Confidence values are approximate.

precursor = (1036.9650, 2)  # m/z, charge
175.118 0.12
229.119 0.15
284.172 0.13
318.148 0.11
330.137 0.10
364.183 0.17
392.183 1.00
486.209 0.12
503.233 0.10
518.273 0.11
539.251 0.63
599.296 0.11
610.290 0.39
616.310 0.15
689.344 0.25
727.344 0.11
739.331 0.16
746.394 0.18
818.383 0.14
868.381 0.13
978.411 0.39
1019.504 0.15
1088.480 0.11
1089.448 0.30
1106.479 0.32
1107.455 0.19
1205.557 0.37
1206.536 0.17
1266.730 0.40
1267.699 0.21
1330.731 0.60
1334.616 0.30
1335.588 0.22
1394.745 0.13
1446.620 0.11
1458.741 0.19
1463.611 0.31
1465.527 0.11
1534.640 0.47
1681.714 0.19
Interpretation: [+27.9949]-TVYFAEEVQC[+57.0215]EGNSFHK
Est. probability: 0.90
Chemical formula: C91H129N23O31S
Matched intensity: 56%
Cleavages seen: 12 of 16
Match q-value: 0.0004
Source protein: Cysteine and glycine-rich protein 1 (CSRP1, P21291)
Protein positions: 16-32
Neutral mass: 2071.915 Da
Assignments:
y2 284.172
y4 518.273
y6 689.344
y7 818.383
y8 978.411
y9 1106.479
y10 1205.557
y12 1463.611
y14 1681.714
b2 229.119
b3 392.183
b4 539.251
b5 610.290
b6 739.331
b7 868.381
y9-NH3 1089.448
y12-NH3 1446.620
a3 364.183
internal-NSFH 486.209

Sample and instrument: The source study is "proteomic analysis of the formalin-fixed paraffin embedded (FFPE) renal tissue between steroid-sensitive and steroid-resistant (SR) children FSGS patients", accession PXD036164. The specimen is from Homo sapiens. The proteins underwent trypsin digestion. Spectra were acquired by HCD fragmentation; the instrument was Q Exactive HF.